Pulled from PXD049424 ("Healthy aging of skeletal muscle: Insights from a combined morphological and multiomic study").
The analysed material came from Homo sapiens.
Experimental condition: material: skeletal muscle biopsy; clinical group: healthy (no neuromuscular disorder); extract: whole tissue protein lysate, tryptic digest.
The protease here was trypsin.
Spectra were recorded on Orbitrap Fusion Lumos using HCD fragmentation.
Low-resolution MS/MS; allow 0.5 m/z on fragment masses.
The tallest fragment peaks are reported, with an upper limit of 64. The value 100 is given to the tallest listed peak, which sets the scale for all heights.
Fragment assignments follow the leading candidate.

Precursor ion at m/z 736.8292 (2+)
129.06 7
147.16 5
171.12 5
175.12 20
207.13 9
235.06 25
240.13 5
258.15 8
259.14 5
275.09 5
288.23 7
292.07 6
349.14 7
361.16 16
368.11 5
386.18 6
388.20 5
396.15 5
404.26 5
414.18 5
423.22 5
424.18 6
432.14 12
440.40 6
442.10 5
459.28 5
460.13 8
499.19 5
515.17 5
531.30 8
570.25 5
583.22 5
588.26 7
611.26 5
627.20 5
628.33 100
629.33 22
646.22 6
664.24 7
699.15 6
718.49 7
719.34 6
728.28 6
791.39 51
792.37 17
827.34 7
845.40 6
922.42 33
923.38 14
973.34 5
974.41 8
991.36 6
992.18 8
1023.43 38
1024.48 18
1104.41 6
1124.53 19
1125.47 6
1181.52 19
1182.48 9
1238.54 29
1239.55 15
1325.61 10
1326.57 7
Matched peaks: 175.12 y1, 361.16 y3, 531.30 y5, 628.33 y6, 791.39 y7, 396.15 y7^2, 922.42 y8, 1023.43 y9, 1124.53 y10, 1181.52 y11, 1238.54 y12, 1325.61 y13, 235.06 b2, 292.07 b3, 349.14 b4, 845.40 b8, 611.26 y6-NH3, 275.09 b3-NH3, 432.14 b5-H2O, 664.24 b7-H2O, 827.34 b8-H2O, 207.13 a2, 629.33 y6+i, 792.37 y7+i, 923.38 y8+i, 1024.48 y9+i, 1125.47 y10+i, 1182.48 y11+i, 1239.55 y12+i, 1326.57 y13+i
Candidate: M[+15.9949]SGGTTMYPGIADR
Confidence: high
Modified residues: oxidation on M1; Intensity explained: 74%; Species: Homo sapiens